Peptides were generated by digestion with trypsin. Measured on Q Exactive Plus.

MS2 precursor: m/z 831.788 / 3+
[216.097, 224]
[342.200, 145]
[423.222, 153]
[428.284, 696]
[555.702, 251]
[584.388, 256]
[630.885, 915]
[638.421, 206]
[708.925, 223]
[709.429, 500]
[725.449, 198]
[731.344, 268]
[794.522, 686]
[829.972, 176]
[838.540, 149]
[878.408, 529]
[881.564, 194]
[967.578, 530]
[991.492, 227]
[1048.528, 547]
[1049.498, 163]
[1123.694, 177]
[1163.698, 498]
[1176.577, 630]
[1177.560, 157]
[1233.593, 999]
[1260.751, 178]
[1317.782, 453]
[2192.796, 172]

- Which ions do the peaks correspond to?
  428.284	y(4)
638.421	y(6)
725.449	y(7)
838.540	y(8)
967.578	y(9)
1163.698	y(11)
1260.751	y(12)
630.885	y(12)++
1317.782	y(13)
731.344	b(7)
878.408	b(8)
991.492	b(9)
1048.528	b(10)
1176.577	b(11)
1233.593	b(12)
216.097	int SQ
342.200	int VEL
423.222	int PPVE

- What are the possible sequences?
  RSQGSSQFLGQGPPVELSPLPALK - 99%

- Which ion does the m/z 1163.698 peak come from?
  Ion y(11) is the peak at m/z 1163.698: the last 11 residues (PVELSPLPALK), charge 1+.

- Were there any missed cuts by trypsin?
  1 altogether: after R1.

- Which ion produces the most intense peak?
  Peak at m/z 1233.593, assigned b(12): the first 12 residues (RSQGSSQFLGQG), charge 1+.